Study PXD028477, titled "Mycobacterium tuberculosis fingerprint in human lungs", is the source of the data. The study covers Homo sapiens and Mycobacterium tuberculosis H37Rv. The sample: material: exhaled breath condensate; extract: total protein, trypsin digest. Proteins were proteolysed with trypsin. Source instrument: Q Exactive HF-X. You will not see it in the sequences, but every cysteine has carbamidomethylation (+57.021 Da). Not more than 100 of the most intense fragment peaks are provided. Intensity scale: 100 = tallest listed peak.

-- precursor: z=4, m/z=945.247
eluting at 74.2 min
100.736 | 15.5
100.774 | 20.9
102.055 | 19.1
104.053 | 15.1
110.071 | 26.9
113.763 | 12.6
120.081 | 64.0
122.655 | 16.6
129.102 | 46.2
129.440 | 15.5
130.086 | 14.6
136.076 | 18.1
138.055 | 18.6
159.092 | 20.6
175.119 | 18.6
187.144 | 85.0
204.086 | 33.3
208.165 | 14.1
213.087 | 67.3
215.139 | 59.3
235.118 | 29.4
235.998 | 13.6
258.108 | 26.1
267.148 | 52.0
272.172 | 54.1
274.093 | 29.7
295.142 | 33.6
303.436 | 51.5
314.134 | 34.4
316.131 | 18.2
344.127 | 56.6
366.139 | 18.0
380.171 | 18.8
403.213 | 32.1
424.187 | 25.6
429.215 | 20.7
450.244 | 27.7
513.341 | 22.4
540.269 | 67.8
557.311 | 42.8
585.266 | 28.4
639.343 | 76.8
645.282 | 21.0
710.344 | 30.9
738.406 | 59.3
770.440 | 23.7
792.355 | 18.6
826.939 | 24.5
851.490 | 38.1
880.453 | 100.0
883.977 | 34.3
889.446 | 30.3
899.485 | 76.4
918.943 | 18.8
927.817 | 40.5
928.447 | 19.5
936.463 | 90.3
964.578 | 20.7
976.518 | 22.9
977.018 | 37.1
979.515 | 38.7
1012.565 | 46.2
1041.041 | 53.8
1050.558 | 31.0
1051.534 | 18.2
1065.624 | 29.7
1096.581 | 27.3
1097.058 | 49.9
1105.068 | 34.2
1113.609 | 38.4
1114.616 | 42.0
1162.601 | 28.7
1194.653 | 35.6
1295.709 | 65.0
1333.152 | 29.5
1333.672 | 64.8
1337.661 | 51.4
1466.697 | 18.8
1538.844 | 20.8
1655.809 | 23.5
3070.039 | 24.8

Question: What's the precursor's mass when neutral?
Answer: Taking the proton mass 1.00728 off the m/z and then multiplying by 4 gives 3776.959 Da.

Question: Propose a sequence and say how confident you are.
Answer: TLAKVEQELTPDMLQEWLDELTETLLVVHMPR (confidence 0.99)

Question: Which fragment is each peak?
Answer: 175.119 y1; 272.172 y2; 403.213 y3; 540.269 y4; 639.343 y5; 738.406 y6; 851.490 y7; 964.578 y8; 1065.624 y9; 1194.653 y10; 1295.709 y11; 826.939 y14++; 976.518 y16++; 1041.041 y17++; 1105.068 y18++; 215.139 b2; 513.341 b5; 770.440 b7; 899.485 b8; 450.244 b8++; 1012.565 b9; 1113.609 b10; 557.311 b10++; 1096.581 b10-NH3; 187.144 a2; 213.087 PD internal; 258.108 EQ internal; 314.134 TPD internal; 316.131 EW internal; 344.127 PDM internal; 429.215 EWL internal; 585.266 PDMLQ internal; 102.055 imm. E; 104.053 imm. M; 110.071 imm. H; 159.092 imm. W; 977.018 y16++ M+1; 1114.616 b10 M+1

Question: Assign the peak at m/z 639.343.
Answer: m/z 639.343 = y5; the last 5 residues (VHMPR), charge 1+.

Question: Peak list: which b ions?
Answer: b2, b5, b7, b8, b9 and b10.

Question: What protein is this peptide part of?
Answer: Antithrombin-III (SERPINC1, P41361, Bos taurus), residues 324 to 355.

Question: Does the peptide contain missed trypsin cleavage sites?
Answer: 1 left uncut: after K4.